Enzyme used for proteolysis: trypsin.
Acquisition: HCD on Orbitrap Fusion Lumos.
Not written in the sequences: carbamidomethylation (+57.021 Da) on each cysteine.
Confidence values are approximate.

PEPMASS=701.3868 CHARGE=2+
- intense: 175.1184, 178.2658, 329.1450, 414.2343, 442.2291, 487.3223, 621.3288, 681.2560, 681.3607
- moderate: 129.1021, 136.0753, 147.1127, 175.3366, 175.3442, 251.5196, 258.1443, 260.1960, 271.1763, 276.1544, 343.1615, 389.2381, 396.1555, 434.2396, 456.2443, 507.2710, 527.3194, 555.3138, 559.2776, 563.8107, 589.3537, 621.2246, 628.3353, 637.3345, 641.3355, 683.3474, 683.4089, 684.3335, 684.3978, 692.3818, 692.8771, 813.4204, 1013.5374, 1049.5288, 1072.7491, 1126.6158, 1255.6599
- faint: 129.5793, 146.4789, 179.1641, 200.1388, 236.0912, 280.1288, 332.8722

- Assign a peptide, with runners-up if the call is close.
  KANDRLDTVIEK
Assignment confidence: 99%

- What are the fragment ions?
  y1 at 147.11 | y2 at 276.15 | y3 at 389.24 | y5 at 589.35 | y11²⁺ at 637.33 | b2 at 200.14 | b7 at 813.42 | b9 at 1013.54 | b9²⁺ at 507.27 | b10 at 1126.62 | b10²⁺ at 563.81 | b11 at 1255.66 | b11²⁺ at 628.34 | y1-H2O at 129.10 | y2-H2O at 258.14 | b6-NH3 at 681.36 | prec-H2O²⁺ at 692.38 | prec-NH3²⁺ at 692.88

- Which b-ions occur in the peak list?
  b2, b7, b9, b10 and b11.

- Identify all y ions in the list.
  y1, y2, y3, y5 and y11.

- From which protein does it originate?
  Microtubule-associated protein (MAP2, A0A8I5R684, Papio anubis), residues 1037 to 1048.